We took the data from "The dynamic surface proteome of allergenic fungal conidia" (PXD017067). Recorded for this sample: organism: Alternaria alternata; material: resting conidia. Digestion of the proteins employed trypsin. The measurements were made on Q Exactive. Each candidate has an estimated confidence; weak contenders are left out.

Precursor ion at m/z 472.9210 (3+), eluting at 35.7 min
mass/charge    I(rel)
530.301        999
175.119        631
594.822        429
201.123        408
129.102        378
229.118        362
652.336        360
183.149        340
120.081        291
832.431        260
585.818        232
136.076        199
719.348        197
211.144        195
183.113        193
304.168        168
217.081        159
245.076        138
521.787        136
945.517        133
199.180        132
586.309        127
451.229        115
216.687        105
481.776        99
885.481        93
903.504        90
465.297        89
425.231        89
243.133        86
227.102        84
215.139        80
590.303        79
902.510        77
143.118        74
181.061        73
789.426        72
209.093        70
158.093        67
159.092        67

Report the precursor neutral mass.
1415.741 Da, from (m/z − 1.00728) × 3.

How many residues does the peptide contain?
It has 11 residues.

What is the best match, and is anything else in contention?
IDEPLLERFER - confident

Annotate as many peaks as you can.
ion	m/z
y1	175.119
y3	451.229
y4(2+)	304.168
y6(2+)	425.231
y7(2+)	481.776
y8(2+)	530.301
y9(2+)	594.822
y10(2+)	652.336
b2	229.118
y1-NH3	158.093
y4-NH3	590.303
y5-NH3	719.348
y6-NH3	832.431
y7-NH3	945.517
y8-NH3(2+)	521.787
y9-H2O(2+)	585.818
y9-NH3(2+)	586.309
a2	201.123
internal PL-CO	183.149
internal EP-H2O	209.093
internal PL	211.144
internal LE-CO	215.139
internal DE-CO	217.081
internal EP	227.102
internal LE	243.133
internal DE	245.076
immonium F	120.081

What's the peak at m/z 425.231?
m/z 425.231 is y6(2+): the last 6 residues (LERFER), charge 2+.